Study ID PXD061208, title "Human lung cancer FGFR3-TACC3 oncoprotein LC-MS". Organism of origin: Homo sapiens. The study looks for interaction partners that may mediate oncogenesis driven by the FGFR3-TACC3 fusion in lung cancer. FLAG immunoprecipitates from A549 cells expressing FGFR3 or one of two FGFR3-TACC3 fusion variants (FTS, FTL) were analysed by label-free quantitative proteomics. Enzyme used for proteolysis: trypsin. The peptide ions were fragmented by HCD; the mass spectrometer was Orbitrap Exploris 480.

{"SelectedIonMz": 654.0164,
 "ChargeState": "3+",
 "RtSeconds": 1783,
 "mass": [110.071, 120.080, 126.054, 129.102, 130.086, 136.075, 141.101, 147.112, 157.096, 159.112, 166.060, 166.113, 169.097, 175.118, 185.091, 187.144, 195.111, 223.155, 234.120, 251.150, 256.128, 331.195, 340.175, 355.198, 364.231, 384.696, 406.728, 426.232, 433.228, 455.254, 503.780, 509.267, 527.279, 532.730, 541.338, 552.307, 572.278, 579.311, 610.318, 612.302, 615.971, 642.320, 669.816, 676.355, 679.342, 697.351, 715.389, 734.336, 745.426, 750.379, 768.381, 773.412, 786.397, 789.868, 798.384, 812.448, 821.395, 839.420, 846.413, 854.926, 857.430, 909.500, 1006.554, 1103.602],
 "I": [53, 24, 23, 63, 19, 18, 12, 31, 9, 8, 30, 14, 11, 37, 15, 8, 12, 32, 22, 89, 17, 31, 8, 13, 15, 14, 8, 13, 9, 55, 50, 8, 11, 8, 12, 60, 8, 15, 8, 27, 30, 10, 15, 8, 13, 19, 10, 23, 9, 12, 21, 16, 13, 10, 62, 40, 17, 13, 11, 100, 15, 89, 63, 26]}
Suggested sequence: SPAVATSTAAPPPPSSPLPSK (99%)
Bonds covered: 14 of 20; From protein: Ubiquitin-associated protein 2-like (UBAP2L, Q14157); Protein's organism: Homo sapiens; Residues the ladder does not order: S1-P2, S7-A9, P17-L18, P19-S20
Fragment matches: 909.500 y9, 129.102 y1-H2O, 1006.554 y10, 552.307 y11 2+, 455.254 y9 2+, 503.780 y10 2+, 812.448 y8, 331.195 y3, 147.112 y1, 1103.602 y11, 768.381 b9-H2O, 697.351 b8-H2O, 130.086 y1-NH3, 256.128 b3, 185.091 b2, 857.430 b10, 579.311 y12-NH3 2+, 355.198 b4, 839.420 b10-H2O, 786.397 b9, 426.232 b5, 141.101 int. PA-CO, 541.338 y5, 195.111 int. PP, 527.279 b6, 169.097 int. PA, 715.389 y7, 157.096 a2, 406.728 y8 2+, 509.267 b6-H2O